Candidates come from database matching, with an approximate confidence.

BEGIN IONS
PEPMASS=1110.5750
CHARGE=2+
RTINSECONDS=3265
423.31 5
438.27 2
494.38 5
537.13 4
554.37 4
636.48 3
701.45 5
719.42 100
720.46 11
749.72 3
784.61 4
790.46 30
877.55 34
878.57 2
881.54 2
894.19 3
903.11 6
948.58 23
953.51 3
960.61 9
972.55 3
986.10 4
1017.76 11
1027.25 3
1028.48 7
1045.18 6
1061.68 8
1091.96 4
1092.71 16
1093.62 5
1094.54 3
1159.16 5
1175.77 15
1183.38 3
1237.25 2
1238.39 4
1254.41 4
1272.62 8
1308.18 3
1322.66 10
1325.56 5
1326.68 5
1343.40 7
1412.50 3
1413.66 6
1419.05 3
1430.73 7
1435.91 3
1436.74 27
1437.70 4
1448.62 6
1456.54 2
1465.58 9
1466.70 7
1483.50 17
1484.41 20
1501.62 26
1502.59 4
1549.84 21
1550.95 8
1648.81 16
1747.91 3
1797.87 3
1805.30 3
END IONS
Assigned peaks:
  423.31 y3
  494.38 y4
  554.37 b6-H2O
  701.45 y7-H2O
  719.42 y7
  720.46 y7 isotope
  784.61 b8
  790.46 y8
  877.55 y9
  878.57 y9 isotope
  881.54 b9-NH3
  903.11 y18 2+
  948.58 y10
  960.61 y19 2+
  1017.76 y20 2+
  1028.48 b10-NH3
  1061.68 y11
  1175.77 y12
  1272.62 b12
  1322.66 y13
  1325.56 b13-H2O
  1413.66 b14-NH3
  1430.73 b14
  1436.74 y14
  1437.70 y14 isotope
  1501.62 b15
  1502.59 b15 isotope
  1549.84 y15
  1550.95 y15 isotope
  1648.81 y16
  1747.91 y17
  1797.87 b19
Candidate: SVNN[+0.9840]GVVINFNLASAPGAATFR, 90%; alternatively SVN[+0.9840]NGVVINFNLASAPGAATFR, 5%
PTMs: deamidation on N4; Formula: C98H154N28O31; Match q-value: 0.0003; Precursor neutral mass: 2219.135 Da; Residues the ladder does not order: S1-V2, P16-A18, T20-R22

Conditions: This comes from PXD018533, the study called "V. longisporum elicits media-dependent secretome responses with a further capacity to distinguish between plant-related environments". organism=Verticillium longisporum. The sample: strain: Vl43; material: culture supernatant (exoproteome); medium: simulated xylem medium; time: 4 days in test medium after 4 days pre-culture. The protein sample was treated with trypsin for digestion. Which instrument and fragmentation? LTQ Orbitrap Velos and CID. MS2 resolution: low (0.5 m/z tolerance).